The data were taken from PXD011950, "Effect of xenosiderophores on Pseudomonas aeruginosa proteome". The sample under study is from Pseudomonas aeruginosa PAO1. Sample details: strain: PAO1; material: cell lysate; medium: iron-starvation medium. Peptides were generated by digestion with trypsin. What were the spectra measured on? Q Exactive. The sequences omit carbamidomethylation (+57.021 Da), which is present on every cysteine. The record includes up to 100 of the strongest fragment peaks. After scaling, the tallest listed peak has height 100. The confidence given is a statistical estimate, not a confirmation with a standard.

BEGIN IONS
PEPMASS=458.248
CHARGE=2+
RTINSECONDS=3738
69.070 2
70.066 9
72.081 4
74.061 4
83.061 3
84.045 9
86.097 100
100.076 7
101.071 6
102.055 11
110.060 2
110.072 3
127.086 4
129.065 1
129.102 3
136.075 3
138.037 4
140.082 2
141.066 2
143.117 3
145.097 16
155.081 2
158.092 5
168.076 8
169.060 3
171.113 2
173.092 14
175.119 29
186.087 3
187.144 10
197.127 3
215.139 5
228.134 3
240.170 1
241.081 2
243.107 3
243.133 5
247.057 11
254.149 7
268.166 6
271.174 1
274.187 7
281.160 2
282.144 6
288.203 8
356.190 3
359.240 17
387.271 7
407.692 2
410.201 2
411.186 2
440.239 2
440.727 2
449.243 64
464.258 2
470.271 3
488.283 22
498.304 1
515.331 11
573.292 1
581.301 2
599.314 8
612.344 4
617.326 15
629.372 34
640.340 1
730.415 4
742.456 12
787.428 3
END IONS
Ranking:
1. QGLEEALR, almost certain, 99%
Modifications: none
Protein match: Probable ATP-binding component of ABC transporter (PA4222, Q9HWG7)
Organism: Pseudomonas aeruginosa
Observed mass: 914.481 Da
Identified fragments: 84.045 (immonium E-H2O), 86.097 (immonium L/I), 101.071 (a1), 102.055 (immonium E), 143.117 (internal GL-CO), 158.092 (a2), 168.076 (b2-H2O), 169.060 (b2-NH3), 171.113 (internal GL), 175.119 (y1), 186.087 (b2), 215.139 (internal LE-CO), 243.133 (internal LE), 271.174 (a3), 281.160 (b3-H2O), 282.144 (b3-NH3), 288.203 (y2), 359.240 (y3), 410.201 (b4-H2O), 411.186 (b4-NH3), 449.243 (parent-H2O²⁺), 470.271 (y4-H2O), 488.283 (y4), 599.314 (y5-H2O), 617.326 (y5), 730.415 (y6), 787.428 (y7)
Likely interfering peptide: ATINQLVR, 2+, precursor 457.77. Ions: 173.092 (b2), 274.187 (y2), 387.271 (y3), 515.331 (y4), 629.372 (y5), 742.456 (y6)